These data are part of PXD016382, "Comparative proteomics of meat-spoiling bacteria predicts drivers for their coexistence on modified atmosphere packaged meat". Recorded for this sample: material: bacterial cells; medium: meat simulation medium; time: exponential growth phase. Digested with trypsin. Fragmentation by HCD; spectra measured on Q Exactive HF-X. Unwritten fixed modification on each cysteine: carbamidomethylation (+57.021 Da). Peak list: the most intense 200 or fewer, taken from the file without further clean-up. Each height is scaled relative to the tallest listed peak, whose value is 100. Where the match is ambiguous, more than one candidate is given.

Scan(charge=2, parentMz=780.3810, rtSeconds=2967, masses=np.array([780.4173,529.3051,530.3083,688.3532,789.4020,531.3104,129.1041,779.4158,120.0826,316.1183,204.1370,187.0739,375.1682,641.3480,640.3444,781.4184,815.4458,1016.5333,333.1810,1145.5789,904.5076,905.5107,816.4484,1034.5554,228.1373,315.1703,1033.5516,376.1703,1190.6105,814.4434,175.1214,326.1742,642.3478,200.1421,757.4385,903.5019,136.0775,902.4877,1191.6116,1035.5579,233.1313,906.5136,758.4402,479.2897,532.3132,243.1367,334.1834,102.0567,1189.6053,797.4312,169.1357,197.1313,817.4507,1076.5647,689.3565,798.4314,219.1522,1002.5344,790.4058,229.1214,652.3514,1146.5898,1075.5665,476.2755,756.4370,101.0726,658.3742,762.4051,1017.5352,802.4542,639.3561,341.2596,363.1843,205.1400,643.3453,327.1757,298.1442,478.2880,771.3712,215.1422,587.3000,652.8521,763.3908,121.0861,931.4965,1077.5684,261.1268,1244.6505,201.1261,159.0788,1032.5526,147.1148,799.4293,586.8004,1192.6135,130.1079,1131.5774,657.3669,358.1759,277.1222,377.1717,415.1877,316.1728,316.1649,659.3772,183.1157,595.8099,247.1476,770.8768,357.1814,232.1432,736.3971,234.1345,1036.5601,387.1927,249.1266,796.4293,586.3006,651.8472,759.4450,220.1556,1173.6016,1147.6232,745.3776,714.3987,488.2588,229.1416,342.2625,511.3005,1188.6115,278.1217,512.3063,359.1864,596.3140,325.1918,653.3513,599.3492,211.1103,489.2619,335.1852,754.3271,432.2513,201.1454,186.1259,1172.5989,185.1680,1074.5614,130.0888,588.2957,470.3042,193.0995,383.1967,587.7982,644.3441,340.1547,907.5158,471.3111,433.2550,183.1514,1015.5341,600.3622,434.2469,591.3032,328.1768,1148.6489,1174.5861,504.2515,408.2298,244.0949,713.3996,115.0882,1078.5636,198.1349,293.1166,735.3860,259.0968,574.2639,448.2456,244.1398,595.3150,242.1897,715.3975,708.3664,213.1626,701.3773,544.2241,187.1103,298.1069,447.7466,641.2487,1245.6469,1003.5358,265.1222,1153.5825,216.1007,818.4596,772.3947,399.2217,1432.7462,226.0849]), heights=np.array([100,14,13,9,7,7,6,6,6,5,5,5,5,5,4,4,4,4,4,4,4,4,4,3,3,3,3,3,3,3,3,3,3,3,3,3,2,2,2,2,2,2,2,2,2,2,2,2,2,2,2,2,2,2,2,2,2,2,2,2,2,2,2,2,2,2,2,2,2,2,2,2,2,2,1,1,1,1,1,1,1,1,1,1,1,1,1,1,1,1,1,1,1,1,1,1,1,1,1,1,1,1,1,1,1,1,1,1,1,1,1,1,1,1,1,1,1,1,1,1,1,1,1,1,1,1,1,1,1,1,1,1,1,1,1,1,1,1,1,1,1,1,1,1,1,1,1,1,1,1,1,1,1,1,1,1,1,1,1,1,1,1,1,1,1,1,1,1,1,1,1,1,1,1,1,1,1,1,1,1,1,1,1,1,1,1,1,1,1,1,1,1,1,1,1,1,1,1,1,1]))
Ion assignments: 102.06 (imm. E), 159.08 (a2), 175.12 (y1), 187.07 (b2), 232.14 (y2), 298.11 (b3-H2O), 316.12 (b3), 326.17 (int. PDI), 327.18 (int. PDI 13C), 328.18 (int. PDI 13C2), 357.18 (int. ENL), 363.18 (y3), 387.19 (a4), 415.19 (b4), 476.28 (y4), 591.30 (y5), 641.25 (b6-NH3), 688.35 (y6), 689.36 (y6 13C), 771.37 (prec-H2O 2+), 789.40 (y7), 790.41 (y7 13C), 902.49 (y8), 1016.53 (y9), 1017.54 (y9 13C), 1145.58 (y10), 1146.59 (y10 13C), 1244.65 (y11), 1245.65 (y11 13C)
Potential peptides:
- GEEVENLTPDIMGR - near certain
Mods: none | Calculated monoisotopic mass: 1558.7297 Da | Matched intensity: 15% | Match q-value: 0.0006 | Species: Carnobacterium maltaromaticum | Peptide ends: one end was not made by the enzyme | Order not fixed by the main ion series: G1-E2